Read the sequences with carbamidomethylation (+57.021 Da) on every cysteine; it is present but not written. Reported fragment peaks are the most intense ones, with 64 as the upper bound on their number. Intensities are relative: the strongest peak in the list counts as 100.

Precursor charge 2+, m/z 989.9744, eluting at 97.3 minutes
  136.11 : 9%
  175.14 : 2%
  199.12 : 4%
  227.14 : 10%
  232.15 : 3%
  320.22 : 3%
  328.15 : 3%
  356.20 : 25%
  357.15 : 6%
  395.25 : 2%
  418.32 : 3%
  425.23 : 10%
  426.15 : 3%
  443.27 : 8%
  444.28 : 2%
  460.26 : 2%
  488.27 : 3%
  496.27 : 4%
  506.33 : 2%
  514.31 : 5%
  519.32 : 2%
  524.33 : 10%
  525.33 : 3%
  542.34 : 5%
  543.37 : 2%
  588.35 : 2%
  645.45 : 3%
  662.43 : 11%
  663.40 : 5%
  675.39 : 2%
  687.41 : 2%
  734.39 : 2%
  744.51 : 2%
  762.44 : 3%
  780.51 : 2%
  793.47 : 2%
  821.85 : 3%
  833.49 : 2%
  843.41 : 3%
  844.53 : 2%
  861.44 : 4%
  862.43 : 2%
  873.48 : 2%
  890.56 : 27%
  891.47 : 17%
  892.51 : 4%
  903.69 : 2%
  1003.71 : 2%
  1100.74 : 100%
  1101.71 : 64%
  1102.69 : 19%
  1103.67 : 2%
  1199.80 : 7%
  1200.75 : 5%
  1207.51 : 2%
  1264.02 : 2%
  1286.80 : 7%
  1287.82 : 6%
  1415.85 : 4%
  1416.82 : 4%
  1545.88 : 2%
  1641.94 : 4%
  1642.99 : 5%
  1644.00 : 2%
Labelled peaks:
232.15  y2
418.32  y3
662.43  y5
793.47  y6
890.56  y7
1003.71  y8
1100.74  y9
1199.80  y10
1286.80  y11
1415.85  y12
1641.94  y14
780.51  b7
645.45  y5-NH3
873.48  y7-NH3
320.22  b3-H2O
675.39  b6-H2O
762.44  b7-H2O
861.44  b8-H2O
136.11  immonium Y
663.40  y5 13C
862.43  b8-H2O 13C
891.47  y7 13C
1101.71  y9 13C
1200.75  y10 13C
1287.82  y11 13C
1416.82  y12 13C
1642.99  y14 13C
Rank 1: SSYPEESVPIPMPFWGR (high, 99%)
Formula: C92H131N21O26S | Precursor error: +2.4 ppm | Backbone bonds with an ion: 11 of 16 | Source protein: Bax inhibitor 1, related protein (TGME49_255895, S8F3E8) | Location: 300-316 | Measured neutral mass: 1977.934 Da | Order not fixed by the main ion series: S1-Y3, P4-E5, P13-F14, G16-R17

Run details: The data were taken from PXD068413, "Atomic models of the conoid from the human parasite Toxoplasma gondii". Species: Toxoplasma gondii. enzyme=trypsin. Instrument: Orbitrap Eclipse. Expect fragment mass errors of up to 0.5 m/z.